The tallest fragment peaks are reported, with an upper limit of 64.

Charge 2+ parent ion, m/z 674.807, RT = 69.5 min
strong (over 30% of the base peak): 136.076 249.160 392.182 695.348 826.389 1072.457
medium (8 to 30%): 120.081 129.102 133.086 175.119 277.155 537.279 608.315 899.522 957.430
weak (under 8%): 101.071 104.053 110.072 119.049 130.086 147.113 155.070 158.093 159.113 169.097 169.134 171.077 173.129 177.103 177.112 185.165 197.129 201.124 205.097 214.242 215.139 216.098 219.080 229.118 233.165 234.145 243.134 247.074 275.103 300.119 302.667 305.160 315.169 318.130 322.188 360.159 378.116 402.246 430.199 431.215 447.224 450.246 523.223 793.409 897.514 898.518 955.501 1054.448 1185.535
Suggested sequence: YLDMMSASQFR
Confidence: near certain, 99%
Not ruled out: none close
Modified residues: none
Molecular formula: C58H89N15O18S2
Bond coverage: 10 of 10
Measured neutral mass: 1347.599 Da
Stretches of unproven order: none
Peaks accounted for:
* 101.071 = Q immonium
* 104.053 = M immonium
* 120.081 = F immonium
* 136.076 = Y immonium
* 158.093 = y1-17
* 175.119 = y1
* 201.124 = int(LD-28)
* 216.098 = int(SQ)
* 219.080 = int(MS)
* 229.118 = int(LD)
* 247.074 = int(DM)
* 249.160 = a2
* 277.155 = b2
* 305.160 = y2-17
* 322.188 = y2
* 360.159 = int(LDM)
* 378.116 = int(DMM)
* 392.182 = b3
* 450.246 = y3
* 523.223 = b4
* 537.279 = y4
* 608.315 = y5
* 695.348 = y6
* 826.389 = y7
* 957.430 = y8
* 1054.448 = y9-18
* 1072.457 = y9
* 1185.535 = y10

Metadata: Sample details: organism: mouse gut metagenome; material: faeces. Digestion was done with trypsin. Spectra from Q Exactive HF, fragmentation method HCD.